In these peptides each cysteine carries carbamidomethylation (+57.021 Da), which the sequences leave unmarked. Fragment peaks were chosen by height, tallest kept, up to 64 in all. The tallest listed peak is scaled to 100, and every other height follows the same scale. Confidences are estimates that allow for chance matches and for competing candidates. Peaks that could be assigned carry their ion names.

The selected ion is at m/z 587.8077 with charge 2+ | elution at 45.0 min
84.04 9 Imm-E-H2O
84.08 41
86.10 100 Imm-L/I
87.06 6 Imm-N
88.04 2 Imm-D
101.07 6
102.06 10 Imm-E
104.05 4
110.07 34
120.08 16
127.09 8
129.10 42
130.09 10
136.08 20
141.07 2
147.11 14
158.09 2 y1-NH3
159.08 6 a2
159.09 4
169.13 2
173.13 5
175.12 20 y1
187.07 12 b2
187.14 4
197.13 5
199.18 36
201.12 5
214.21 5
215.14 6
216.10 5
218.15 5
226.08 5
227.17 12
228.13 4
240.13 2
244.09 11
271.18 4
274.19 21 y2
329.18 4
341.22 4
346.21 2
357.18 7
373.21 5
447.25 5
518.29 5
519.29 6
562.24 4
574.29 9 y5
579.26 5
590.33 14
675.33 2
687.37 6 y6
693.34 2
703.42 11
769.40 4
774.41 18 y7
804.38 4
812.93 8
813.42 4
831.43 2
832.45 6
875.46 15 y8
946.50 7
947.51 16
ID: GELTSLNADVR 99%
Chemical formula: C48H83N15O19; Monoisotopic mass: 1173.5990 Da; Precursor error: +1.6 ppm; Share of listed intensity explained: 35%; Backbone bonds with an ion: 7 of 10; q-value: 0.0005; Measured neutral mass: 1173.601 Da; Order not fixed by the main ion series: G1-E2, N7-D9

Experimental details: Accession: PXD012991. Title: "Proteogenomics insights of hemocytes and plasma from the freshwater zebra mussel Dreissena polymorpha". The biological material was derived from Dreissena polymorpha. Digestion protease: trypsin. Recorded on Q Exactive.